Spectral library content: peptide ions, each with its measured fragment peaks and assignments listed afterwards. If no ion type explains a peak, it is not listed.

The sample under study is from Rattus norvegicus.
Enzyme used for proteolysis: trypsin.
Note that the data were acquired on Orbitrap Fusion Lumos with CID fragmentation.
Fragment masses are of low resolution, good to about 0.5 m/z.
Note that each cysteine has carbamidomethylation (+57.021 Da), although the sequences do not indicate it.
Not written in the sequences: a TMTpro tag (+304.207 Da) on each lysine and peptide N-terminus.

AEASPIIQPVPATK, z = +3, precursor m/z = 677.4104
360.81	486	y4++
437.36	121	b6++
451.35	123	y1
458.91	419	y6++
493.92	480	b7++
522.74	111	y7++
552.38	129	y2
557.81	189	b8++
579.47	74	y8++
606.49	153	b9++
655.83	550	b10++
663.42	111	b4
720.45	999	y4
721.44	229	y4 isotope
781.61	85	b13-H2O++
873.47	262	b6
874.57	65	b6 isotope
916.57	376	y6
917.57	125	y6 isotope
986.60	192	b7
987.57	61	b7 isotope
1114.62	337	b8
1115.64	130	b8 isotope
1193.59	69	b9-H2O
1310.77	149	b10
1311.77	79	b10 isotope
Posterior probability: 0.99